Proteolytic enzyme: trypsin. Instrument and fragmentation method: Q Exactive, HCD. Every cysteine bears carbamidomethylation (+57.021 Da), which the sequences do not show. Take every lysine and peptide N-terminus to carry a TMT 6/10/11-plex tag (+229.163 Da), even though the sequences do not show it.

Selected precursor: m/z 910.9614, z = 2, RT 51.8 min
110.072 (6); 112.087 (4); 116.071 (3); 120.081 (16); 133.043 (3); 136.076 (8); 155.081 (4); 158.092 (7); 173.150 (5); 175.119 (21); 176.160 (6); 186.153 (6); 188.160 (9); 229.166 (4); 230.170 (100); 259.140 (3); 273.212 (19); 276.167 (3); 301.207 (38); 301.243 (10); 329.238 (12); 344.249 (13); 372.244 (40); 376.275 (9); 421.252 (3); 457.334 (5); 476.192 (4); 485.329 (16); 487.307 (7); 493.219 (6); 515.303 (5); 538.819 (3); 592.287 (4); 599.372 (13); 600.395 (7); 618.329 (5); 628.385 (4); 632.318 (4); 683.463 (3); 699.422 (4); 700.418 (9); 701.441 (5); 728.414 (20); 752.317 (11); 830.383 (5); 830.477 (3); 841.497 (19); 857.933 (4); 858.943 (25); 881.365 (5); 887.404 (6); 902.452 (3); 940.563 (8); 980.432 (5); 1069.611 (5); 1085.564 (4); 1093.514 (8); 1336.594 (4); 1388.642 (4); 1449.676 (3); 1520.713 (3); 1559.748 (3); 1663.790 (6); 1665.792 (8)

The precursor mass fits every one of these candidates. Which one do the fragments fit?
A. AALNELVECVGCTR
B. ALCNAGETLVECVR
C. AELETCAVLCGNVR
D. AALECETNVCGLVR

Candidate A, AALNELVECVGCTR. Compare the matched b and y ions: 19 for A, 3 for B, 3 for C and 7 for D.

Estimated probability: 99%
Annotation: immonium R-NH3 (112.09), immonium C(cam) (133.04), y1-NH3 (158.09), y1 (175.12), whole tag (230.17), y2-NH3 (259.14), a1 (273.21), y2 (276.17), b1 (301.21), a2 (344.25), b2 (372.24), a3 (457.33), y4-NH3 (476.19), b3 (485.33), y4 (493.22), y5 (592.29), b4 (599.37), a5 (700.42), b5 (728.41), y6 (752.32), b6 (841.50), y7 (881.37), prec-NH3^2+ (902.45), b7 (940.56), y8 (980.43), b8 (1069.61), y9 (1093.51), y11 (1336.59), y12 (1449.68), y13 (1520.71)